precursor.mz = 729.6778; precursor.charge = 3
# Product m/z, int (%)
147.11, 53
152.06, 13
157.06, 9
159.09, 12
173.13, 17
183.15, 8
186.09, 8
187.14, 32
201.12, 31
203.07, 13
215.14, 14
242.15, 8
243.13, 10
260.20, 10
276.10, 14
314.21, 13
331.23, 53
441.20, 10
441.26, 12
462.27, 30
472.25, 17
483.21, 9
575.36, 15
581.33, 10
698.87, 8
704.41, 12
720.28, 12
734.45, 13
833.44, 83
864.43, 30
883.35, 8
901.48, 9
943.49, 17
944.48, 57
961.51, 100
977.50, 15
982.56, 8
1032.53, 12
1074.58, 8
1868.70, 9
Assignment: SDLEM(ox)QYETLQEELMALK 99%
Mods: oxidation on M5
Elemental formula: C93H151N21O35S2
Theoretical neutral mass: 2186.0123 Da
Precursor mass error: -0.3 ppm
Matched intensity: 71%
Protein: Keratin, type I cytoskeletal 9 (KRT9, P35527)
Location: 272-289
Precursor neutral mass: 2186.012 Da
Order not fixed by the main ion series: S1-D2, L3-Q6, E8-T9
Peak identities: y1 at 147.11; y2 at 260.20; y3 at 331.23; y4 at 462.27; y5 at 575.36; y6 at 704.41; y7 at 833.44; y8 at 961.51; y9 at 1074.58; b2 at 203.07; b6 at 720.28; b7 at 883.35; y3-17 at 314.21; y8-18 at 943.49; y8-17 at 944.48; y8-18(2+) at 472.25; int TL-28 at 187.14; int TL at 215.14; int LQ at 242.15; int LE at 243.13; int M(ox)Q at 276.10

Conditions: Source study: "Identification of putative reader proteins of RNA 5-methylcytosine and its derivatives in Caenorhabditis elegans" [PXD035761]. Sample: Caenorhabditis elegans. The proteins underwent trypsin digestion. The instrument used was Q Exactive. Fragments with a clear isotope pattern were recalculated as singly charged ions.